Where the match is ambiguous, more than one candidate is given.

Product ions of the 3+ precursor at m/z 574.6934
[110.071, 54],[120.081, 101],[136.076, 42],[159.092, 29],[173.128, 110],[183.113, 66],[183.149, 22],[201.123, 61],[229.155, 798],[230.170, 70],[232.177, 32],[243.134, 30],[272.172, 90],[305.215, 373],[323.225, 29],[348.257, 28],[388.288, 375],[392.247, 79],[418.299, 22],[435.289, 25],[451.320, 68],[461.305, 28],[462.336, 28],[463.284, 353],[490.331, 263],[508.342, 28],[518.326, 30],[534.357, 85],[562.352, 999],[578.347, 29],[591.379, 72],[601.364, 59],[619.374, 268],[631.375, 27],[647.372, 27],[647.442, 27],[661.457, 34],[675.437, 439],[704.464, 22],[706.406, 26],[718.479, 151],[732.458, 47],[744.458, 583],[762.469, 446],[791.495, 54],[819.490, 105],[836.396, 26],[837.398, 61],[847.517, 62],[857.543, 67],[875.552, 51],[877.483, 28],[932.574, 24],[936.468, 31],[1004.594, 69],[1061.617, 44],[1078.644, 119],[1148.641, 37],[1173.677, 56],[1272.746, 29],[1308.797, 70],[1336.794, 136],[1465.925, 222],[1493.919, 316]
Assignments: internal-IS-CO (173.128); internal-IS-H2O (183.113); internal-IS (201.123); y2 (229.155); internal-LE (243.134); intact tag (305.215); b1 (392.247); a2 (435.289); internal-GK(+304.21)-CO (462.336); b2 (463.284); internal-GK(+304.21) (490.331); a3 (534.357); b3 (562.352); internal-EGK(+304.21)-H2O (601.364); internal-EGK(+304.21) (619.374); a4 (647.442); y3 (661.457); b4 (675.437); y4 (718.479); internal-LEGK(+304.21) (732.458); b5-H2O (744.458); b5 (762.469); y5 (847.517); b6-H2O (857.543); b6 (875.552); b7 (1004.594); b8 (1061.617); a9 (1465.925); b9 (1493.919)
Candidate: (+304.21)-SAVISLEGK(+304.21)PL
Chance of being right: 0.99
Formula: C66[13C]14H138N14[15N]4O22
Bonds covered: 9 of 10
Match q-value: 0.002
Protein's organism: Rattus norvegicus
Residues the ladder does not order: P10-L11

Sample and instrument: Species: Rattus norvegicus. Proteolysis was carried out with trypsin. The mass spectrometer used for acquisition was Q Exactive HF.